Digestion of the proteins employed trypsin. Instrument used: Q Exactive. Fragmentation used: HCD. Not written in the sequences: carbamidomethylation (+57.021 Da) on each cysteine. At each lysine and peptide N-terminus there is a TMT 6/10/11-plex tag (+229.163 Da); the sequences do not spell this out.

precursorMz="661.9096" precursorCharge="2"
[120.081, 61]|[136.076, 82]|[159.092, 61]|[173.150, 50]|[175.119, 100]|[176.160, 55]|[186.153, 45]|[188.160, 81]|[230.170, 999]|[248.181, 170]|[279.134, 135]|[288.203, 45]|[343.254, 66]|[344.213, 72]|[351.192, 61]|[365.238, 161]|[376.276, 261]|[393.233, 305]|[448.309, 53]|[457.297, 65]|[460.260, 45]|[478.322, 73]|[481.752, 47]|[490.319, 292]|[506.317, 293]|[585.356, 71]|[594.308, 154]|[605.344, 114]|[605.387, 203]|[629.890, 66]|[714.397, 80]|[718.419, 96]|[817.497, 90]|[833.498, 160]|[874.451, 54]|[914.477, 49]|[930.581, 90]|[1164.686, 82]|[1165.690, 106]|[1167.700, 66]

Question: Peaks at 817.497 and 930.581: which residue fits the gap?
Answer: Peak-to-peak difference 113.084; matches leucine or isoleucine (L/I), residue mass 113.084.

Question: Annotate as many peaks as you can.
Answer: {"y1 +K": 376.276, "y2 +N": 490.319, "y3 +D": 605.344, "y5 +VI": 817.497, "y6 +L": 930.581, "b1 +Y": 393.233, "b2 +L": 506.317, "b3 +V": 605.387, "b5 +ID": 833.498, "a1": 365.238, "a2": 478.322, "imm. Y": 136.076, "tag ion": 230.170}

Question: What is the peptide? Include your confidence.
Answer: YLVIDNK (almost certain)

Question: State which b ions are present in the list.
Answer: b1, b2, b3 and b5.

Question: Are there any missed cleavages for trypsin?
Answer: There are none.